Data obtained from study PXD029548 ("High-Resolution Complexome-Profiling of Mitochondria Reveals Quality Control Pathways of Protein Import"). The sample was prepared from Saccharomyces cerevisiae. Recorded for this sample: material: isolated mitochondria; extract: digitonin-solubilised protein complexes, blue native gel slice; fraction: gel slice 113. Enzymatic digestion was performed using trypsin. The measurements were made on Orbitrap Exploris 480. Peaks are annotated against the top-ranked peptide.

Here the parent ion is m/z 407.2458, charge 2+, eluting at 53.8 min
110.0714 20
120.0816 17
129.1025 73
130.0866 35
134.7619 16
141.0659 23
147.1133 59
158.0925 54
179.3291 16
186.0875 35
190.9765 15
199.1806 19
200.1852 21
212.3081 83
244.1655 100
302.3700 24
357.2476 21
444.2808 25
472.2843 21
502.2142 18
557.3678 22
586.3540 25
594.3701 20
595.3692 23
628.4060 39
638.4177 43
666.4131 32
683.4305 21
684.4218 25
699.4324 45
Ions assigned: 129.1025 y1-H2O | 130.0866 y1-NH3 | 147.1133 y1 | 158.0925 a2 | 186.0875 b2 | 244.1655 y2 | 357.2476 y3 | 444.2808 y4 | 557.3678 y5 | 628.4060 y6 | 699.4324 y7
Matches:
1. NAALSLPK, very strong, 99%
Molecular formula: C36H64N10O11
Explained intensity: 51%
From protein: tRNA-splicing endonuclease subunit SEN54 (SEN54, Q02825)
Residues: 42-49
Precursor neutral mass: 812.477 Da
Residues the ladder does not order: none